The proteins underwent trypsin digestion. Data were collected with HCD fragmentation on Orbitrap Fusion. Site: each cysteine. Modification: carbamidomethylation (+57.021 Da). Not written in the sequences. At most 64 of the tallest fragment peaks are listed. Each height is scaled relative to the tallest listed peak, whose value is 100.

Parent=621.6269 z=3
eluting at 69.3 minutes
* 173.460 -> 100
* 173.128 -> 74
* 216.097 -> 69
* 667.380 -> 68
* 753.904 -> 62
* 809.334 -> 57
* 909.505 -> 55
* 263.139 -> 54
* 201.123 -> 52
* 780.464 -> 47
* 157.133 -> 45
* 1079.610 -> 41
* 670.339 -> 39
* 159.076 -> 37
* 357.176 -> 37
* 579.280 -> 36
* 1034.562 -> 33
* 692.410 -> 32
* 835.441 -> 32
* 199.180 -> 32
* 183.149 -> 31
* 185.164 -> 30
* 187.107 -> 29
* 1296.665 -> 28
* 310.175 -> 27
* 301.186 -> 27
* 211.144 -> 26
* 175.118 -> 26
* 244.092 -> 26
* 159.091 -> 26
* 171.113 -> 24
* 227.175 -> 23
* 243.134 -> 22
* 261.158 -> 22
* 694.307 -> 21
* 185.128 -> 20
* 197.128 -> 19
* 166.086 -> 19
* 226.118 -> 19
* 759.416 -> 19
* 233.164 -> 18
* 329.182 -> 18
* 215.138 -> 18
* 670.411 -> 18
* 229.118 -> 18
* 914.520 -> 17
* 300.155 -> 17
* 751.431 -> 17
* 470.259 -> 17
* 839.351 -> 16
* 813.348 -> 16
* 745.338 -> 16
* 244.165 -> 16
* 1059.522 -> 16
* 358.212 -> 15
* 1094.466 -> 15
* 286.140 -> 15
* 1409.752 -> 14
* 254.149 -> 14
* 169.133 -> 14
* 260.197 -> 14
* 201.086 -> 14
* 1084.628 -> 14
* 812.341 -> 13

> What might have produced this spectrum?
NELIEAVADVDDGIM(+15.99)DK 99%

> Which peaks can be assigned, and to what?
579.280: y_5
694.307: y_6 +D
809.334: y_7 +D
1094.466: y_10 +ADV
244.092: b_2 +NE
357.176: b_3 +L
470.259: b_4 +I
670.339: b_6 +EA
745.338: y_14-NH3²⁺
216.097: a_2
329.182: a_3

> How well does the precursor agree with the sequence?
m/z (calc) = 621.6278; error = -1.4 ppm.

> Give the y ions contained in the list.
y5, y6, y7 and y10.

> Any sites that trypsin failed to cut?
It has none.

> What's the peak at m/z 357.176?
m/z 357.176 is b_3: the first 3 residues (NEL), charge 1+.